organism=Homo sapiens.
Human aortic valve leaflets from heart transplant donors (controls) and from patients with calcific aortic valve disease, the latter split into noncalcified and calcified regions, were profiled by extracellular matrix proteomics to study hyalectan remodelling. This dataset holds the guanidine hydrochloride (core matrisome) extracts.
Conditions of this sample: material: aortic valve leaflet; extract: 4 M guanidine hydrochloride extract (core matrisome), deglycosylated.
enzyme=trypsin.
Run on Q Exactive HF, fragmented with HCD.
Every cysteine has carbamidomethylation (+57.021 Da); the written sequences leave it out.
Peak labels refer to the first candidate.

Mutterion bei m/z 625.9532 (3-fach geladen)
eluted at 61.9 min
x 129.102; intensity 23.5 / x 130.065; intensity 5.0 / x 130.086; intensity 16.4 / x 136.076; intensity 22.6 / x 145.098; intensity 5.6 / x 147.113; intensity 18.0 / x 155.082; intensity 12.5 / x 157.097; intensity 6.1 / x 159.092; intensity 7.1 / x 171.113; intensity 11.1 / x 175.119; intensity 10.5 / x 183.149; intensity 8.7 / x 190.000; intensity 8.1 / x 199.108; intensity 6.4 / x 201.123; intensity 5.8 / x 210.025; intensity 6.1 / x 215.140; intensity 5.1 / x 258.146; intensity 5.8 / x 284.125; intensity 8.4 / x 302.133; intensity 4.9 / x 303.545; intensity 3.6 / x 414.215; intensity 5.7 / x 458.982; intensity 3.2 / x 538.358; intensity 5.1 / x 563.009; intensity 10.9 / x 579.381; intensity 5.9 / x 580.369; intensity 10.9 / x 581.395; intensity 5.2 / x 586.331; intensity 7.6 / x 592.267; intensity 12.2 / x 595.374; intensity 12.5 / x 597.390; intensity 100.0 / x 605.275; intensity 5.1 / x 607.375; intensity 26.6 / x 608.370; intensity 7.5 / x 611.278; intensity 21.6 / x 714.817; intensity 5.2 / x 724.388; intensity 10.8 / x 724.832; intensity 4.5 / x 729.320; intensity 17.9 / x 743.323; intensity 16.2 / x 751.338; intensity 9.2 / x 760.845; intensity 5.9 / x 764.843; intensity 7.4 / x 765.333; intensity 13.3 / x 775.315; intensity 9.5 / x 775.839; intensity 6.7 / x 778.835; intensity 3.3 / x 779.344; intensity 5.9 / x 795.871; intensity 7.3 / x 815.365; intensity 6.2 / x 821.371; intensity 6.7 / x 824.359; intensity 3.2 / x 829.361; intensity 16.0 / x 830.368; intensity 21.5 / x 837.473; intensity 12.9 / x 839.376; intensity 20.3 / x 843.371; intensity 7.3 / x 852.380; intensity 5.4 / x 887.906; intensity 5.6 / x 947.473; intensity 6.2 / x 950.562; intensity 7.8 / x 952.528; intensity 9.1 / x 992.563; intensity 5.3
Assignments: y1-H2O (129.102); y1-NH3 (130.086); immonium Y (136.076); y1 (147.113); immonium W (159.092); a2 (171.113); b2 (199.108); a3 (258.146); y13++ (724.832); y14-H2O++ (751.338); y15++ (795.871); y16-H2O++ (830.368); y16++ (839.376); y17++ (887.906)
What it could be: {"TPSAAYLWVGTGASEAEK, carrying a calcium ion in place of two protons (+37.947 Da) at an undetermined site": 0.40}